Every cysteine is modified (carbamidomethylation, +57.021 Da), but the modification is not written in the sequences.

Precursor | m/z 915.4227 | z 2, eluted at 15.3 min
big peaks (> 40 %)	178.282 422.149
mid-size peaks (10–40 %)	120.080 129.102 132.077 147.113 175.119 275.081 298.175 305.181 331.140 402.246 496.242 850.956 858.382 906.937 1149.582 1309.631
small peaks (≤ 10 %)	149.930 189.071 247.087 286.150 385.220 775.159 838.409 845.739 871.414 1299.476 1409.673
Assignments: y1 = 147.113, y3 = 305.181, y10 = 1149.582, y11 = 1309.631, b2 = 275.081, b3 = 422.149, y1-H2O = 129.102, a2 = 247.087, immonium F = 120.080
Candidate: NCFVCTNCKDIIGTK, probability 99%
Formula: C75H124N22O25S3
Calculated monoisotopic mass: 1828.8270 Da
Bonds covered: 6 of 14
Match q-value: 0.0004
Protein match: Four and a half LIM domains 4 (Fhl4, Q8CDC8)
Residues: 124-138
Protein's organism: Mus musculus
Observed mass: 1828.831 Da
Order not fixed by the main ion series: N1-C2, T6-I12, G13-T14

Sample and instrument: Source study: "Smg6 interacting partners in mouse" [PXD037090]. The sample comes from Mus musculus. The sample: material: chromatoid body from testis; genotype: Smg6 germ-cell conditional knockout (Ngn3-Cre); extract: DDX4 immunoprecipitation (chromatoid body isolation). For digestion, trypsin was used. Mass spectrometer: LTQ Orbitrap Elite. Fragmentation method: HCD.